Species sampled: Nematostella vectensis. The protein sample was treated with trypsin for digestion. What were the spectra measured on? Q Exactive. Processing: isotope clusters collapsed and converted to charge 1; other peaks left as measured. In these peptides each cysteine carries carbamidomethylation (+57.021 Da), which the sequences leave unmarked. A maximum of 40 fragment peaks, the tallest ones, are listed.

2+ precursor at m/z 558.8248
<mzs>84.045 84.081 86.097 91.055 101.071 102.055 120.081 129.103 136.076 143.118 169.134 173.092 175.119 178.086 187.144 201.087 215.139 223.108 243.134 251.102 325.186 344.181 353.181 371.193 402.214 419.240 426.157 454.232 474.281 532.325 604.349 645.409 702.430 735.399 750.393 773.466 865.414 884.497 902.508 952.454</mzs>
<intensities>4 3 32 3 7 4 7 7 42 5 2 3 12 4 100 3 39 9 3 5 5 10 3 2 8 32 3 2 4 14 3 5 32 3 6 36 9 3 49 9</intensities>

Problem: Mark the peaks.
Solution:
84.045 Imm-E-18
86.097 Imm-L/I
102.055 Imm-E
120.081 Imm-F
173.092 int(EA-28)
175.119 y1
187.144 a2
201.087 int(EA)
215.139 b2
243.134 int(LE)
344.181 b3
371.193 int(LEAG)
402.214 y3-17
419.240 y3
454.232 b5-18
532.325 y4
645.409 y5
702.430 y6
773.466 y7
884.497 y8-18
902.508 y8

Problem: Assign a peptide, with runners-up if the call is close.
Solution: TLEAGLIPFR
Estimated confidence: 99%

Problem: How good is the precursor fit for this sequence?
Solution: The calculated m/z equals 558.8242; accordingly, the error equals +1.0 ppm.

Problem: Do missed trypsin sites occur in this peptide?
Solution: Zero.